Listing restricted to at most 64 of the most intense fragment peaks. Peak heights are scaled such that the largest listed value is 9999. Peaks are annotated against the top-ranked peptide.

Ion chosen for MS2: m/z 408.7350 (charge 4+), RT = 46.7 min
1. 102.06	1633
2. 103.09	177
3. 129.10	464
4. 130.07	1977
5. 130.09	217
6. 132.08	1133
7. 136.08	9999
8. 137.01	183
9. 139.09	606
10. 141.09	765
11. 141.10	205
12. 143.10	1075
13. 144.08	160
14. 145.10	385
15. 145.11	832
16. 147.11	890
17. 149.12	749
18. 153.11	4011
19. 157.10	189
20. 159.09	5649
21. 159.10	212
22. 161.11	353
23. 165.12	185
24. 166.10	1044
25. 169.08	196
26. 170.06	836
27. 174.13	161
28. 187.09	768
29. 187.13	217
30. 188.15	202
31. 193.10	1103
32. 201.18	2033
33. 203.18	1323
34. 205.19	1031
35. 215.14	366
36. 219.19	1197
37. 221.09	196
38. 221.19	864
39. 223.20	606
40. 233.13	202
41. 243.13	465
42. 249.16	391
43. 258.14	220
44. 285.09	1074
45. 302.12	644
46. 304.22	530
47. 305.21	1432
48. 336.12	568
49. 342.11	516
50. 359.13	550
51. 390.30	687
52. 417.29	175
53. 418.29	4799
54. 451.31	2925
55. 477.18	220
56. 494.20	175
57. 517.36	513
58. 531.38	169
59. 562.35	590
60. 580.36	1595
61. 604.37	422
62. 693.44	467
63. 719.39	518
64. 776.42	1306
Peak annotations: 102.06 = E immonium; 136.08 = Y immonium; 159.09 = W immonium; 193.10 = int. GY-CO; 215.14 = int. LE-CO; 221.09 = int. GY; 243.13 = int. LE; 305.21 = tag ion; 359.13 = int. WDG; 390.30 = a1; 418.29 = b1; 451.31 = y1; 562.35 = y2-H2O; 580.36 = y2; 604.37 = b2; 693.44 = y3; 719.39 = b3; 776.42 = b4
Top hit: (itraq8)-LWDGYLEK(itraq8) (99%)
PTMs: an iTRAQ 8-plex tag on the N-terminus and an iTRAQ 8-plex tag on K8; Elemental formula: C63[13C]14H118N16[15N]2O20; Calculated mass: 1630.9180 Da; Precursor mass error: -4.4 ppm; Matched intensity: 53%; Protein: Glutathione S-transferase (A7XZW3); Taxon: Ctenopharyngodon idella; Measured neutral mass: 1630.911 Da; Residues whose order the peaks leave open: none

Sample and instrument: The proteins underwent trypsin digestion. Spectra from Q Exactive.